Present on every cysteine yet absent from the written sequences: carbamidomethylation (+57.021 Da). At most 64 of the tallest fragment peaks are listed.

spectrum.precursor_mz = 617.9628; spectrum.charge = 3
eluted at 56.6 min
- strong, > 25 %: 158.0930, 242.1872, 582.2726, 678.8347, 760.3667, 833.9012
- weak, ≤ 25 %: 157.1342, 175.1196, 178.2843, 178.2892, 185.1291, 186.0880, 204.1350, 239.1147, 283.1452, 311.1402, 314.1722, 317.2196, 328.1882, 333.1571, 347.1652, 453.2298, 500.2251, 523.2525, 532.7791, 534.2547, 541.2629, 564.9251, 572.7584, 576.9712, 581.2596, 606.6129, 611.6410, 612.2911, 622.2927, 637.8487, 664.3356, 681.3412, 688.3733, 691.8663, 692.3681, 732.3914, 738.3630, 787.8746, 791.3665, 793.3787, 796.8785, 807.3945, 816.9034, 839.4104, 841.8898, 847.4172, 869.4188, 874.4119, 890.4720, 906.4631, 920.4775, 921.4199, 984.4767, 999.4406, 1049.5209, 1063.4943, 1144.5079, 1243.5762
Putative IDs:
  NAFYLVCHDSQAELGK | confident, 99%
Mods: only the fixed ones | Theoretical neutral mass: 1850.8621 Da | Intensity explained: 51% | Bond coverage: 11 of 15 | Source protein: Glycine cleavage system transcriptional activator (gcvA, P0A9F8)
Peak annotations:
833.9012  y14(2+)
760.3667  y13(2+)
678.8347  y12(2+)
158.0930  a2
186.0880  b2
333.1571  b3
622.2927  y11(2+)
572.7584  y10(2+)
612.2911  precursor-NH3(3+)
1144.5079  y10
869.4188  y15(2+)
984.4767  y9
204.1350  y2
314.1722  AEL internal
847.4172  y8
283.1452  FY-CO internal
732.3914  y7
317.2196  y3
311.1402  FY internal
1243.5762  y11

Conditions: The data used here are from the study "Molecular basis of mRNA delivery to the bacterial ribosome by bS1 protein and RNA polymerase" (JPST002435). Source organism: Escherichia coli. Enzyme: trypsin. Mass spectrometer Orbitrap Fusion Lumos, fragmentation HCD.